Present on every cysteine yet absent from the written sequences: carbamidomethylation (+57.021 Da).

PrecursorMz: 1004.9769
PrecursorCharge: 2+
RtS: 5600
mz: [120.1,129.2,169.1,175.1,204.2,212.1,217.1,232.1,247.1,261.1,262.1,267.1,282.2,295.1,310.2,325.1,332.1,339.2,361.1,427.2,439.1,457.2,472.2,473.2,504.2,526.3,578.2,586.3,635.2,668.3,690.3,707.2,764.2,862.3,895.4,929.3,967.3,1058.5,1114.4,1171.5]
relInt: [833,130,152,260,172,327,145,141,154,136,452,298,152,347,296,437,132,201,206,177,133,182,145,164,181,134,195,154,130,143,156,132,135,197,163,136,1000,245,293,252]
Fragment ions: 204.2 -> y2; 578.2 -> y5; 707.2 -> y6; 967.3 -> y8; 1114.4 -> y9; 310.2 -> b3; 457.2 -> b4; 668.3 -> b6; 895.4 -> b8; 439.1 -> b4-H2O; 764.2 -> b7-H2O; 282.2 -> a3; 120.1 -> immonium F
Best match: [Gln->pyro-Glu]-QVVFNPNLFPYENMEGK [0.99]
Molecular formula: C93H133N21O27S
Calculated monoisotopic mass: 2007.9400 Da
Backbone bonds with an ion: 8 of 16
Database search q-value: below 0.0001
Observed mass: 2007.939 Da

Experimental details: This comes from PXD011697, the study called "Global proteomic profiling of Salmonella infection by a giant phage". Species: Salmonella phage SPN3US. Sample details: material: cells; medium: M9CA medium with glucose. Enzyme: trypsin. Spectrometer: Orbitrap Fusion Lumos. The fragment scans are low resolution (about ±0.5 m/z).